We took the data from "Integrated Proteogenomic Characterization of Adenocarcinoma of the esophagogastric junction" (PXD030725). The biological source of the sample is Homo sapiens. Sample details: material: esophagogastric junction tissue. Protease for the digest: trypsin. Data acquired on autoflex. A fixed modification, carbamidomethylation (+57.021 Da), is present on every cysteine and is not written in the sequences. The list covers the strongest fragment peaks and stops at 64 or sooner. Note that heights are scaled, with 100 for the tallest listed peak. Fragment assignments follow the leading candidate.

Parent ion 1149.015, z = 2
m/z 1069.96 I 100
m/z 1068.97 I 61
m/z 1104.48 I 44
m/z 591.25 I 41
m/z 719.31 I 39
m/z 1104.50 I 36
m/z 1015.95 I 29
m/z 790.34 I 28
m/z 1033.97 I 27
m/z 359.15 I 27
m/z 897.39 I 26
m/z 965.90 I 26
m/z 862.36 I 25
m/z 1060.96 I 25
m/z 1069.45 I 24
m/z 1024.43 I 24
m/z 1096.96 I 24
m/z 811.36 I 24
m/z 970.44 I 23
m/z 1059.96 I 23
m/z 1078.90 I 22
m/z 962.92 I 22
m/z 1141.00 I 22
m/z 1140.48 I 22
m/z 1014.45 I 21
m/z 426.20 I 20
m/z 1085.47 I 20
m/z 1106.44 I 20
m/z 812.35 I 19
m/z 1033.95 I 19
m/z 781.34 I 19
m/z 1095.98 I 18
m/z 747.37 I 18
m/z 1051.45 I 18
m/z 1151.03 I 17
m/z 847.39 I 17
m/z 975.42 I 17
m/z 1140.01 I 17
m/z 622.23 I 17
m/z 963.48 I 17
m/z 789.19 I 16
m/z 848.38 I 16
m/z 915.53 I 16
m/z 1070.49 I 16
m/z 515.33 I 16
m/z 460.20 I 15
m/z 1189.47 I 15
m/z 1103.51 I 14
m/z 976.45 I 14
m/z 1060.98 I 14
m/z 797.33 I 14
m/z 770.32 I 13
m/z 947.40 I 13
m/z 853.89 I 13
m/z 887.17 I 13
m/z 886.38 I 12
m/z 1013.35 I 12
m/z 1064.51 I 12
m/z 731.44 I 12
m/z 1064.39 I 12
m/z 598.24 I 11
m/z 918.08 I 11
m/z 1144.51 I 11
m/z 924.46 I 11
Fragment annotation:
y6: 591.25
y7: 719.31
y8: 847.39
y9: 975.42
y10: 1103.51
b14++: 853.89
b18++: 1068.97
b19++: 1104.50
y10-H2O: 1085.47
y18-NH3++: 1069.45
b13-NH3++: 781.34
b17-H2O++: 1024.43
b18-H2O++: 1059.96
b19-NH3++: 1095.98
p-H2O++: 1140.01
p-NH3++: 1140.48
First choice: AACEQLHQQQQQQQEETAAA, low, 50%